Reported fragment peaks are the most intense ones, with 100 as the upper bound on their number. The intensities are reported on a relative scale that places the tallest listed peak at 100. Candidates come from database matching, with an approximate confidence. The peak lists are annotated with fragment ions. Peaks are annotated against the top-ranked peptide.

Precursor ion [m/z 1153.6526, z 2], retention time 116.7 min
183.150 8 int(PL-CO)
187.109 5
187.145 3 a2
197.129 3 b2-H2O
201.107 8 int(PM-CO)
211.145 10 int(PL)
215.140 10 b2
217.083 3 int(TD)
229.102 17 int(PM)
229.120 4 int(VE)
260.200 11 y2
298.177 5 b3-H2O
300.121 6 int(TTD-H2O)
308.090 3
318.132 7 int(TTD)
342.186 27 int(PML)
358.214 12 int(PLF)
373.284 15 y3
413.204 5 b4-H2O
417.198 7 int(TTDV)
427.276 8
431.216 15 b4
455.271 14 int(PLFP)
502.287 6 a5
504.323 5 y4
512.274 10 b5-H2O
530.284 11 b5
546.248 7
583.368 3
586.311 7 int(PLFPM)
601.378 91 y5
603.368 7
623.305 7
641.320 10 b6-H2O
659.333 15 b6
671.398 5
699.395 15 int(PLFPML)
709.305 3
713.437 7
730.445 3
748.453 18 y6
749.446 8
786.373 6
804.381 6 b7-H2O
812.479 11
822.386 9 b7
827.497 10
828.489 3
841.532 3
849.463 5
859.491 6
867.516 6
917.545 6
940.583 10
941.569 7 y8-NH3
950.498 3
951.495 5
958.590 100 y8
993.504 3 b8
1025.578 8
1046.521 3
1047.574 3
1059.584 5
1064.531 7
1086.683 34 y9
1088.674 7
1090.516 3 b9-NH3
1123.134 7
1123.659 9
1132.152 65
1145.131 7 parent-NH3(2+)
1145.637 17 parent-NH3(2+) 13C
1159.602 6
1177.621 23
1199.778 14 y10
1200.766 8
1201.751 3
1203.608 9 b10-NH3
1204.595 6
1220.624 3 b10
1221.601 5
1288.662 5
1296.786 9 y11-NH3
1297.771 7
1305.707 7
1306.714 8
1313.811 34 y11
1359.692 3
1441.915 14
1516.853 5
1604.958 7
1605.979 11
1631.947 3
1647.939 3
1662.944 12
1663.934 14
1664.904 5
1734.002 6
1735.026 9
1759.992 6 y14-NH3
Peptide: LTTDVEYK[Carbamyl]NLKPLFPMLLK, 90%
Molecular formula: C108H176N24O29S; Precursor mass error: +6.5 ppm; Matched intensity: 60%; Bonds covered: 14 of 18; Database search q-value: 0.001; Residues whose order the peaks leave open: L1-T2, T3-D4, P12-L13, L18-K19

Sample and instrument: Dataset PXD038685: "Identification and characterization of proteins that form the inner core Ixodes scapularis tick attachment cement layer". The study covers Ixodes scapularis and Oryctolagus cuniculus. Conditions of this sample: extract: urea protein extract, trypsin digest. Proteins were cut into peptides with trypsin. Instrument = Q Exactive HF.